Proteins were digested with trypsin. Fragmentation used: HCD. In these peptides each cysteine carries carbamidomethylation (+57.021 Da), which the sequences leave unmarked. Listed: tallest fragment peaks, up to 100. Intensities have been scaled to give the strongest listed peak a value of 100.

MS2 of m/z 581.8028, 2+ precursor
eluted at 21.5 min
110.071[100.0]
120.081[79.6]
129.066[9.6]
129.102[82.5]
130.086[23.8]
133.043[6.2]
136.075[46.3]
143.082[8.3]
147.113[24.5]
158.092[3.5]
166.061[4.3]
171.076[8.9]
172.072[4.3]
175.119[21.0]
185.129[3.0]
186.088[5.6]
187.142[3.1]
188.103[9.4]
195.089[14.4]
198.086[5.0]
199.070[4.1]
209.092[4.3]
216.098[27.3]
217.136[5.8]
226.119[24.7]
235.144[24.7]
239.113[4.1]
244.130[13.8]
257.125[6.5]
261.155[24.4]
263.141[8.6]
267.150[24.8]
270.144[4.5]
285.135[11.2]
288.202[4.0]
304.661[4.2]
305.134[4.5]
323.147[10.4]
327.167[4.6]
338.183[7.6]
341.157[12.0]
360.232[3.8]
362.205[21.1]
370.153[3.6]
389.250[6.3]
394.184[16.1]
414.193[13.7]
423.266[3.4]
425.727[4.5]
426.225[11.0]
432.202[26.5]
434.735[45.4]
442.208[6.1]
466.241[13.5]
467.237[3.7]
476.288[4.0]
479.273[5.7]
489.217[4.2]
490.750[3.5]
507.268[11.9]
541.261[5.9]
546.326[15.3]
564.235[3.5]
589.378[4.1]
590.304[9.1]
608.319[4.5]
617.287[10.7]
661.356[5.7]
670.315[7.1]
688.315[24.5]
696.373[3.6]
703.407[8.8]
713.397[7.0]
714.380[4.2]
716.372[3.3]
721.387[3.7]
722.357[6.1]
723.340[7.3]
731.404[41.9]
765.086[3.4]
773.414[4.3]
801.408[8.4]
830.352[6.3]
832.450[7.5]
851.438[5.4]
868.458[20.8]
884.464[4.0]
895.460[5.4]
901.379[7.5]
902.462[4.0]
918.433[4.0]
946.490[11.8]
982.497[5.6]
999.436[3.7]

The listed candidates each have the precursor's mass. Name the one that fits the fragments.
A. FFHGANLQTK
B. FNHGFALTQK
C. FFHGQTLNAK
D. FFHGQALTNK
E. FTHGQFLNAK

D fits best. Looking at matched b and y ions, we get 6 for A, 1 for B, 8 for C, 13 for D and 1 for E.

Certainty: 99%
Ions assigned: 110.07 = imm(H) | 120.08 = imm(F) | 129.10 = y_1-H2O | 130.09 = y_1-NH3 | 147.11 = y_1 | 158.09 = internal GQ-CO | 185.13 = internal AL | 186.09 = internal GQ | 188.10 = internal TN-CO | 195.09 = internal HG | 198.09 = internal TN-H2O | 216.10 = internal TN | 244.13 = y_2-NH3 | 257.13 = internal GQA | 261.16 = y_2 | 267.15 = a_2 | 285.14 = internal FH | 323.15 = internal HGQ | 362.21 = y_3 | 394.18 = internal HGQA | 414.19 = b_3-H2O | 425.73 = y_8-H2O^2 | 426.23 = y_8-NH3^2 | 432.20 = b_3 | 434.74 = y_8^2 | 489.22 = b_4 | 546.33 = y_5 | 617.29 = b_5 | 670.32 = b_6-H2O | 688.32 = b_6 | 713.40 = y_7-H2O | 714.38 = y_7-NH3 | 731.40 = y_7 | 773.41 = a_7 | 801.41 = b_7 | 851.44 = y_8-NH3 | 868.46 = y_8 | 902.46 = b_8